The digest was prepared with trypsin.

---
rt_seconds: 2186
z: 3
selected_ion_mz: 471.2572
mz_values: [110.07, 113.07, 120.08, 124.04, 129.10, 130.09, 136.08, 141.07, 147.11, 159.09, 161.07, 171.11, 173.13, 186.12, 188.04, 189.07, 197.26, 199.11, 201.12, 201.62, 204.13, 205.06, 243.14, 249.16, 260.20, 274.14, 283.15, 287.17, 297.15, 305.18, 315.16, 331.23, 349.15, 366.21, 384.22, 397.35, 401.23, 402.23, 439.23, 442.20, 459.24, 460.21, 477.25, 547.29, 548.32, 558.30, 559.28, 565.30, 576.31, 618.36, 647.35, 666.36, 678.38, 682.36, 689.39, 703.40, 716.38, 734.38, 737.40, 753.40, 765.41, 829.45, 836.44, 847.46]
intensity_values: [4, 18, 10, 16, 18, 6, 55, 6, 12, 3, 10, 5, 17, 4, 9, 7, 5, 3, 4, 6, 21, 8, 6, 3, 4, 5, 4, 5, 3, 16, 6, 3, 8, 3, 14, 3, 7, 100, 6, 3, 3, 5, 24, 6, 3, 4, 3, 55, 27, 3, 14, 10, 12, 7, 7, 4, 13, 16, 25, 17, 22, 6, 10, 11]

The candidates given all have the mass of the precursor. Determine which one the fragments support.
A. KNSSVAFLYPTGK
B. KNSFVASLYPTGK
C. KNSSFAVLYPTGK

B, namely KNSFVASLYPTGK. Matched b and y ion counts: 11 for A, 16 for B and 11 for C.

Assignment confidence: 99%
Fragment assignments: 113.07 = b2-18^2, 120.08 = immonium F, 129.10 = y1-18, 130.09 = y1-17, 136.08 = immonium Y, 147.11 = y1, 171.11 = int. VA, 173.13 = int. SL-28, 186.12 = y2-18, 199.11 = int. PT, 201.12 = int. SL, 201.62 = y4^2, 204.13 = y2, 243.14 = b2, 283.15 = y5^2, 287.17 = y3-18, 305.18 = y3, 349.15 = int. NSF, 384.22 = y4-18, 402.23 = y4, 459.24 = b4-18, 460.21 = b4-17, 477.25 = b4, 547.29 = y5-18, 548.32 = a5, 558.30 = b5-18, 559.28 = b5-17, 565.30 = y5, 576.31 = b5, 647.35 = b6, 678.38 = y6, 716.38 = b7-18, 734.38 = b7, 765.41 = y7, 829.45 = b8-18, 836.44 = y8, 847.46 = b8